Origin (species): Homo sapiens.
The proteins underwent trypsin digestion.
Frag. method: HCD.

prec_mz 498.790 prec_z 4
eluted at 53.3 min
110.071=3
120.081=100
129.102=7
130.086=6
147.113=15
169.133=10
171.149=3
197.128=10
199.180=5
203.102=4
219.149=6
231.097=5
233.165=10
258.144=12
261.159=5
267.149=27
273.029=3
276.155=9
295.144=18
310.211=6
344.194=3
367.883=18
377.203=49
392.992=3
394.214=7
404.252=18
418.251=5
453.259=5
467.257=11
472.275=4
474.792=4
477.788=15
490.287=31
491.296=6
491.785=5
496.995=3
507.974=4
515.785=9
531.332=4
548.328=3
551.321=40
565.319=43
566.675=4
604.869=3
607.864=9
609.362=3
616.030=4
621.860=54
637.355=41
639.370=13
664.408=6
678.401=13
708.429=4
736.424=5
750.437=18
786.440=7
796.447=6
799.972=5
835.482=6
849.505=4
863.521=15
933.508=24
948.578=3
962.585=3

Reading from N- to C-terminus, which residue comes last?
K (lysine).

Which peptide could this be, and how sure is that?
FFVVFRHPVLIFITEK, 99%

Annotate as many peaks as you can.
imm(H) 110.071 | imm(F) 120.081 | y1-H2O 129.102 | y1-NH3 130.086 | y1 147.113 | int PV-CO 169.133 | int PV 197.128 | int TE-CO 203.102 | int TE 231.097 | int IF-CO 233.165 | y2-H2O 258.144 | int IF 261.159 | a2 267.149 | y2 276.155 | b2 295.144 | int PVL 310.211 | b8+++ 344.194 | y3 377.203 | b3 394.214 | b7++ 467.257 | y4-H2O 472.275 | y4 490.287 | b8++ 515.785 | b9++ 565.319 | y14+++ 566.675 | b10++ 621.860 | y5 637.355 | b11++ 678.401 | y6 750.437 | b6 796.447 | y13++ 799.972 | y14++ 849.505 | y7 863.521 | b7 933.508 | y8 962.585

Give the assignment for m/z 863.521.
What appears at m/z 863.521 is y7, namely the last 7 residues (LIFITEK), charge 1+.